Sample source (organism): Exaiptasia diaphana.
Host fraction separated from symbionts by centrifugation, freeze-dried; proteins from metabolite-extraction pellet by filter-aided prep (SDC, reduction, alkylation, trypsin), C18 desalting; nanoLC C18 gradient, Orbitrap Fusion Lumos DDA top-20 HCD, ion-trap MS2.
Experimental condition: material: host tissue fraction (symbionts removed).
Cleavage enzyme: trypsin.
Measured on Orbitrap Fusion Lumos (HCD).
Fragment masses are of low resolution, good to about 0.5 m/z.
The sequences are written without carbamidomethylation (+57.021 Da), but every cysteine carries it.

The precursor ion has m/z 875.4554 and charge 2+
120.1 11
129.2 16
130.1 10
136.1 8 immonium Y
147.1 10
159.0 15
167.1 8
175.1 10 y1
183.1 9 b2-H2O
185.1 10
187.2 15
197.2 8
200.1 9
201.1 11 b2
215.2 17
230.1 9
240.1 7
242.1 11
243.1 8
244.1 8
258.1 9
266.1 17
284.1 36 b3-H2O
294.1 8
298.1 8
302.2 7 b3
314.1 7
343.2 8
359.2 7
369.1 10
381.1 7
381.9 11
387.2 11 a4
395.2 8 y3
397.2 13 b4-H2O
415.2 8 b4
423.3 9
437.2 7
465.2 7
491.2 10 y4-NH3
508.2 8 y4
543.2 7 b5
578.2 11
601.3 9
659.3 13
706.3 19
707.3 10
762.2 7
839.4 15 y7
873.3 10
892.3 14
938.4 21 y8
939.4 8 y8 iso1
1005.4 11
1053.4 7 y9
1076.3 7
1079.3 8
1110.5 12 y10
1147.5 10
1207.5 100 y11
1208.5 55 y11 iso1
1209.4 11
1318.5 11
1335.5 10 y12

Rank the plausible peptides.
VTTIQPGDVTTEIGYR
Confidence: 99%

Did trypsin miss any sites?
Missed sites: 0.

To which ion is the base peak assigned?
Assignment for m/z 1207.5: y11, i.e. the last 11 residues (PGDVTTEIGYR), charge 1+.

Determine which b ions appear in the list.
b2, b3, b4 and b5.